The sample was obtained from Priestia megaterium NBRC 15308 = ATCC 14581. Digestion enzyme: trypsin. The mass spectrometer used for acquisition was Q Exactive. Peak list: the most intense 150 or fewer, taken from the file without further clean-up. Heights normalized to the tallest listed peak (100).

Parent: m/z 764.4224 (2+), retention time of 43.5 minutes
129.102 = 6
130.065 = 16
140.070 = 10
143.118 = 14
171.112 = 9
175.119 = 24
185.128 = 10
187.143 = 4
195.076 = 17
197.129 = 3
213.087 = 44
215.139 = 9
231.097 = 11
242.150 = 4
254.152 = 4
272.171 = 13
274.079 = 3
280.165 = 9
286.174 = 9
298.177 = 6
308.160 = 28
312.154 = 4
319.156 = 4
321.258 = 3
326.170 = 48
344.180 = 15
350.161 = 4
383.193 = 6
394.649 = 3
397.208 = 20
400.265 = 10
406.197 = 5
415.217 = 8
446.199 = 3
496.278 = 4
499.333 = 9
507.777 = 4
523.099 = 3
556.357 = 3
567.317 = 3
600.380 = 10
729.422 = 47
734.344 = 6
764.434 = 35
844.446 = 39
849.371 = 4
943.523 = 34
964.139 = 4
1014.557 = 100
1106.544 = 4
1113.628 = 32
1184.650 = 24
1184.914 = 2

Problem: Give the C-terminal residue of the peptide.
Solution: Residue: arginine (R).

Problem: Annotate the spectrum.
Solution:
y1 +R: 175.119
y2 +P: 272.171
y3 +K: 400.265
y4 +V: 499.333
y5 +T: 600.380
y6 +E: 729.422
y7 +D: 844.446
y8 +V: 943.523
y9 +A: 1014.557
y9²⁺: 507.777
y10 +V: 1113.628
y11 +A: 1184.650
b2 +ET: 231.097
b3 +I: 344.180
b4 +A: 415.217
b2-H2O: 213.087
b3-H2O: 326.170
b4-H2O: 397.208
b5-H2O: 496.278
internal-AV-CO: 143.118
internal-AV: 171.112
internal-IA: 185.128
internal-TI-CO: 187.143
internal-TI-H2O: 197.129
internal-TI: 215.139
internal-AVA: 242.150
internal-TIA: 286.174

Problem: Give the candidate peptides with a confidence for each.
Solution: ETIAVAVDETVKPR
Probability: 99%

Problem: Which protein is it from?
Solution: Aconitate hydratase (acnA, A0A0B6AKJ4), residues 841 to 854.